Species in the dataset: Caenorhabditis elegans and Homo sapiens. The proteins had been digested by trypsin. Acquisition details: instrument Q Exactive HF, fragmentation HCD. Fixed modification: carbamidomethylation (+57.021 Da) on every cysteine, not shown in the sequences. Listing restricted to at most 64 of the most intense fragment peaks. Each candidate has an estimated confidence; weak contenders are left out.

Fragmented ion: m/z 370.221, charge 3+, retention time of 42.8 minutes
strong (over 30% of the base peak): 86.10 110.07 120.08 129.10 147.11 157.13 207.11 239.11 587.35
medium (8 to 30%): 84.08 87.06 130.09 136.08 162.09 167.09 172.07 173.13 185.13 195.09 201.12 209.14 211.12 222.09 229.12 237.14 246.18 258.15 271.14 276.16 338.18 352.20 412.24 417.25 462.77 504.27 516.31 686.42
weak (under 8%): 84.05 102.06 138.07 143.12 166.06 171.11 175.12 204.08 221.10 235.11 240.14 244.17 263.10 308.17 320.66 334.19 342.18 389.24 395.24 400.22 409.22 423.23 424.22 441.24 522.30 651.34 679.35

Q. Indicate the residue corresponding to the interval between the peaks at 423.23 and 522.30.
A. Taking the difference yields 99.07, in agreement with valine (V), residue mass 99.07.

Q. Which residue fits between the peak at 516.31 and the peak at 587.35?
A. The step is 71.04; alanine (A) has residue mass 71.04 and matches it.

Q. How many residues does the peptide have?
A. The peptide is 11 residues long.

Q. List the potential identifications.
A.
  ALTHVAVGNVK, probability 99%

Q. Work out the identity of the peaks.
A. immonium K-NH3 84.08, immonium L/I 86.10, immonium N 87.06, immonium H 110.07, y1-H2O 129.10, y1-NH3 130.09, int(VA-CO) 143.12, y1 147.11, a2 157.13, int(VA) 171.11, int(GN) 172.07, b2 185.13, int(HV-CO) 209.14, int(TH-CO) 211.12, int(TH-H2O) 221.10, int(HV) 237.14, int(TH) 239.11, y2 246.18, int(VGN) 271.14, int(HVA) 308.17, int(LTH-H2O) 334.19, int(THV) 338.18, int(AVGN) 342.18, int(LTH) 352.20, a4 395.24, y4-NH3 400.22, int(THVA) 409.22, y8++ 412.24, y4 417.25, b4 423.23, y9++ 462.77, y5 516.31, b5 522.30, y6 587.35, y7 686.42